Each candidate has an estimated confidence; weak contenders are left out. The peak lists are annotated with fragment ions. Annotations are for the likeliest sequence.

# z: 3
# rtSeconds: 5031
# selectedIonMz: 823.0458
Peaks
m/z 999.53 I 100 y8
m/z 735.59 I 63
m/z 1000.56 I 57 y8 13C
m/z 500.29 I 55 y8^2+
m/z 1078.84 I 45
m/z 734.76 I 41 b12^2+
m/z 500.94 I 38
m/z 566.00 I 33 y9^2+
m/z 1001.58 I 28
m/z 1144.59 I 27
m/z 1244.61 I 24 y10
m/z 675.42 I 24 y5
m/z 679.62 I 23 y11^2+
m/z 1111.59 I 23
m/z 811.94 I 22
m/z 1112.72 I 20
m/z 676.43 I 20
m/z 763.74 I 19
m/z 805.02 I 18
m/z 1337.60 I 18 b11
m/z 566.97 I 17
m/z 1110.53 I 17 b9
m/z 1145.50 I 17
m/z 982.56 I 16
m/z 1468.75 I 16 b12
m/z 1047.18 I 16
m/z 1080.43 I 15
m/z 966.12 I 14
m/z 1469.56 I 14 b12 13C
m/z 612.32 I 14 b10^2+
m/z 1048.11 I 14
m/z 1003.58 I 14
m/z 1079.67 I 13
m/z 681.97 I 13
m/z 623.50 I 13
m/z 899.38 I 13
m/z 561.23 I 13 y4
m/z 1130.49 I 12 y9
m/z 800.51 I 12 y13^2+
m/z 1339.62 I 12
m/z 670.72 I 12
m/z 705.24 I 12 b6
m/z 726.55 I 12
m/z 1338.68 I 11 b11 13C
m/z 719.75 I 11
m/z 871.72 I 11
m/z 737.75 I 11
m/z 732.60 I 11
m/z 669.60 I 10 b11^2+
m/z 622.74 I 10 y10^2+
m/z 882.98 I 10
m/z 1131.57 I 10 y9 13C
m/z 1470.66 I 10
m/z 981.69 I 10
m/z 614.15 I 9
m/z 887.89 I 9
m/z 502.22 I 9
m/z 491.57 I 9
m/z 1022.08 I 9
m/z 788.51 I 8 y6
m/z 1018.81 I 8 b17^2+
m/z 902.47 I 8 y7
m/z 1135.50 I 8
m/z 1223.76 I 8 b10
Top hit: DQQS[+27.9949]AFYEILNMPNLNEEQR
Posterior probability: 80%
Observed mass: 2466.116 Da

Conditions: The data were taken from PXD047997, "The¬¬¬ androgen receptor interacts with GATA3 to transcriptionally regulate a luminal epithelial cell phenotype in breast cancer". The sample was taken from Homo sapiens. The sample: material: breast cancer cell line chromatin; extract: chromatin immunoprecipitation (RIME). The protein sample was treated with trypsin for digestion. The instrument in this experiment was LTQ Orbitrap Velos; ions were fragmented by CID. Fragment masses are of low resolution, good to about 0.5 m/z.